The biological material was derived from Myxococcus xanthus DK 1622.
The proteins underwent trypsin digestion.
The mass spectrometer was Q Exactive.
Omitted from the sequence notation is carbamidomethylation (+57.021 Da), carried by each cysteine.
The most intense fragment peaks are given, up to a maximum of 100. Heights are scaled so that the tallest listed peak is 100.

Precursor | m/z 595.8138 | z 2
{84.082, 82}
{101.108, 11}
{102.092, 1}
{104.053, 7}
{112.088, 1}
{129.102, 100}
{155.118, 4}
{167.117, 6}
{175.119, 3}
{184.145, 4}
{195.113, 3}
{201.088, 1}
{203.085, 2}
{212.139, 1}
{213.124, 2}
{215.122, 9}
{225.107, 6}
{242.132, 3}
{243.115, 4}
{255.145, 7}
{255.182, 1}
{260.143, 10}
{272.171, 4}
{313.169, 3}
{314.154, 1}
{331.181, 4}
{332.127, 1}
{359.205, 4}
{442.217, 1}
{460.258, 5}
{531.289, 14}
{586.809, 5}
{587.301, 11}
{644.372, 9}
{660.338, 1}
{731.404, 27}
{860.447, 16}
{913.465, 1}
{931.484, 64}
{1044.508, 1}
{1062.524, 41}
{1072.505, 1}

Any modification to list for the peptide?
No, nothing to report.

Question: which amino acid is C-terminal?
Arginine, written R.

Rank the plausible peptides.
KMAESLATSPR
Confidence: secure
Not ruled out: none close

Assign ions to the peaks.
84.082 is imm. K-17, 101.108 is a1, 104.053 is imm. M, 112.088 is imm. R-17, 175.119 is y1, 201.088 is int AE, 203.085 is int MA, 242.132 is b2-18, 243.115 is b2-17, 255.145 is y2-17, 260.143 is b2, 272.171 is y2, 313.169 is b3-18, 314.154 is b3-17, 331.181 is b3, 332.127 is int MAE, 359.205 is y3, 531.289 is y5, 586.809 is p-18^2, 587.301 is p-17^2, 644.372 is y6, 660.338 is b6, 731.404 is y7, 860.447 is y8, 913.465 is y9-18, 931.484 is y9, 1044.508 is y10-18, 1062.524 is y10